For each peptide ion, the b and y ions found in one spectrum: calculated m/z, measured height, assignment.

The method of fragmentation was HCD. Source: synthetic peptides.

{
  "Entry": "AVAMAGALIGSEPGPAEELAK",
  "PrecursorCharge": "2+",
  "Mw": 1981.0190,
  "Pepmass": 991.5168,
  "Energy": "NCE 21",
  "peaks": [[147.113,0.063,"y1+"],[218.150,0.062,"y2+"],[242.150,0.059,"b3+"],[331.234,0.035,"y3+"],[373.190,0.036,"b4+"],[444.228,0.073,"b5+"],[460.277,0.061,"y4+"],[501.249,0.065,"b6+"],[572.286,0.272,"b7+"],[589.319,0.037,"y5+"],[685.370,0.521,"b8+"],[757.409,0.042,"y7+"],[798.454,0.485,"b9+"],[805.425,0.034,"y17++"],[814.430,0.050,"y8+"],[855.476,0.164,"b10+"],[906.464,0.042,"y19++"],[911.483,1.000,"y9+"],[942.508,0.089,"b11+"],[1040.526,0.144,"y10+"],[1071.550,0.168,"b12+"],[1127.558,0.233,"y11+"],[1184.579,0.806,"y12+"],[1297.663,0.317,"y13+"],[1410.747,0.143,"y14+"],[1481.785,0.038,"y15+"],[1538.806,0.076,"y16+"]]
}

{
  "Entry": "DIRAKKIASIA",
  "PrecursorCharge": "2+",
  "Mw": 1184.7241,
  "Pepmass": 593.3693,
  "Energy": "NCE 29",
  "peaks": [[203.139,0.060,"y2+"],[229.118,0.009,"b2+"],[290.171,0.020,"y3+"],[356.727,0.015,"b6++"],[361.208,0.018,"y4+"],[385.219,0.024,"b3+"],[413.269,0.048,"b7++"],[448.787,0.166,"b8++"],[474.292,0.018,"y5+"],[479.314,0.015,"y9++"],[492.303,0.352,"b9++"],[535.856,0.578,"y10++"],[548.846,1.000,"b10++"],[602.387,0.016,"y6+"],[712.446,0.073,"b6+"],[801.519,0.012,"y8+"],[825.531,0.082,"b7+"],[896.568,0.089,"b8+"],[983.600,0.021,"b9+"]]
}

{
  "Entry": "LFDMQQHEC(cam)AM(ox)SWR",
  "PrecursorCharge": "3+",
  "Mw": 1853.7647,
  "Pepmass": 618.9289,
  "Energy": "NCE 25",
  "peaks": [[175.119,0.005,"y1+"],[261.160,0.115,"b2+"],[361.198,0.004,"y2+"],[376.187,0.051,"b3+"],[448.230,0.011,"y3+"],[546.721,0.019,"y8++"],[595.266,0.011,"y4+"],[610.750,0.024,"y9++"],[674.780,0.036,"y10++"],[740.300,0.145,"y11++"],[797.813,1.000,"y12++"],[826.333,0.020,"y6+"],[871.348,0.328,"y13++"],[955.376,0.020,"y7+"],[1092.435,0.018,"y8+"],[1220.494,0.003,"y9+"]]
}

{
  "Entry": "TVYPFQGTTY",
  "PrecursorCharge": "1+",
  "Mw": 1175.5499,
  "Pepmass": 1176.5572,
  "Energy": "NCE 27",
  "peaks": [[182.081,0.002,"y1+"],[201.123,0.038,"b2+"],[283.129,0.014,"y2+"],[364.187,0.054,"b3+"],[384.177,0.008,"y3+"],[441.198,0.006,"y4+"],[461.239,0.033,"b4+"],[569.257,0.187,"y5+"],[608.308,0.027,"b5+"],[716.325,0.035,"y6+"],[736.366,0.090,"b6+"],[793.388,0.047,"b7+"],[813.378,1.000,"y7+"],[894.436,0.041,"b8+"],[976.441,0.415,"y8+"],[995.483,0.024,"b9+"]]
}

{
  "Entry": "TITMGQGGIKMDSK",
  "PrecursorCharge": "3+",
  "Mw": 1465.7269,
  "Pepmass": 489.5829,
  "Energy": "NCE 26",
  "peaks": [[147.113,0.074,"y1+"],[215.139,0.185,"b2+"],[234.145,0.248,"y2+"],[316.187,0.025,"b3+"],[349.172,0.015,"y3+"],[418.221,0.012,"y8++"],[482.250,0.025,"y9++"],[510.761,0.256,"y10++"],[576.281,0.154,"y11++"],[608.307,0.073,"y5+"],[626.805,1.000,"y12++"],[632.307,0.010,"b6+"],[683.347,0.010,"y13++"],[778.413,0.028,"y7+"],[835.434,0.083,"y8+"],[1020.514,0.167,"y10+"]]
}

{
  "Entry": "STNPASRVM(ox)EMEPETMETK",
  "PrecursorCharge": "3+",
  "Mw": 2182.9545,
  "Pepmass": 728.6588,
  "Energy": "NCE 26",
  "peaks": [[147.113,0.029,"y1+"],[189.087,0.123,"b2+"],[248.160,0.027,"y2+"],[303.130,0.042,"b3+"],[418.197,0.081,"y7++"],[675.295,0.027,"b12++"],[813.862,0.019,"y13++"],[835.387,0.235,"y7+"],[857.378,0.086,"y14++"],[892.897,0.105,"y15++"],[941.423,1.000,"y16++"],[964.429,0.028,"y8+"],[998.445,0.353,"y17++"]]
}

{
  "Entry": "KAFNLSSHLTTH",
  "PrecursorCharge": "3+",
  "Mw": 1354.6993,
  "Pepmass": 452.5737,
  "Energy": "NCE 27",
  "peaks": [[156.077,1.000,"y1+"],[200.139,0.082,"b2+"],[257.124,0.125,"y2+"],[304.661,0.239,"y5++"],[348.177,0.118,"y6++"],[358.172,0.182,"y3+"],[391.693,0.044,"y7++"],[443.233,0.158,"b8++"],[448.235,0.129,"y8++"],[461.251,0.033,"b4+"],[471.256,0.169,"y4+"],[499.775,0.050,"b9++"],[505.257,0.185,"y9++"],[574.335,0.079,"b5+"],[578.791,0.353,"y10++"],[600.822,0.064,"b11++"],[608.315,0.101,"y5+"],[614.309,0.584,"y11++"],[695.347,0.091,"y6+"],[748.399,0.086,"b7+"],[782.379,0.167,"y7+"],[895.463,0.046,"y8+"],[1009.506,0.055,"y9+"]]
}